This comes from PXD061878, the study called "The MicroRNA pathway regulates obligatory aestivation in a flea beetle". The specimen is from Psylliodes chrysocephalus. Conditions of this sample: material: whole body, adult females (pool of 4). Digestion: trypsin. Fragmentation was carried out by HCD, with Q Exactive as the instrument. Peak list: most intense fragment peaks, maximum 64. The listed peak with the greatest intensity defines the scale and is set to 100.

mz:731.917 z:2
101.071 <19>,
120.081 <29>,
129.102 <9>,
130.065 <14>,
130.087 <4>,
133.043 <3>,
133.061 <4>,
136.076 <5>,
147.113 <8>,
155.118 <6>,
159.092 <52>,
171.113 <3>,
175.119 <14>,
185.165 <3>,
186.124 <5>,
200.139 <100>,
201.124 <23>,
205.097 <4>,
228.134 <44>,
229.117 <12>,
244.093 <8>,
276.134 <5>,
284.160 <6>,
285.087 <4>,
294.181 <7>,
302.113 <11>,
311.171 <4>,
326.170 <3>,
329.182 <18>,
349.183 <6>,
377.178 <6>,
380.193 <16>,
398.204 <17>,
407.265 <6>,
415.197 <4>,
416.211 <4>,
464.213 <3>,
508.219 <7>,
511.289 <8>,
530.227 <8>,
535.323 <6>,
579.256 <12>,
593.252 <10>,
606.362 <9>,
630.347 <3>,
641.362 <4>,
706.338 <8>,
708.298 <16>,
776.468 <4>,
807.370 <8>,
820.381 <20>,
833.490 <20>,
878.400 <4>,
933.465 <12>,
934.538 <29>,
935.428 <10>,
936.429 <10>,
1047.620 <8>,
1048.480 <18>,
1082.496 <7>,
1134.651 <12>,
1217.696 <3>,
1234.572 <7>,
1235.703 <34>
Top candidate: (+57.02)-AVTSLTGGIAQLFK
Match probability: 0.70
Runners-up: n/a
Measured neutral mass: 1461.819 Da
Identified fragments: a1 = 101.07 | F immonium = 120.08 | y1-H2O = 129.10 | y1-NH3 = 130.09 | y1 = 147.11 | internal-GI = 171.11 | a2 = 200.14 | internal-VT = 201.12 | b2 = 228.13 | y2 = 294.18 | b3-H2O = 311.17 | b3 = 329.18 | b4-H2O = 398.20 | y3 = 407.27 | b4 = 416.21 | b5-H2O = 511.29 | y4 = 535.32 | y5 = 606.36 | b6 = 630.35 | y7 = 776.47 | y8 = 833.49 | y9 = 934.54 | y10 = 1047.62 | y11 = 1134.65 | y12-H2O = 1217.70 | y12 = 1235.70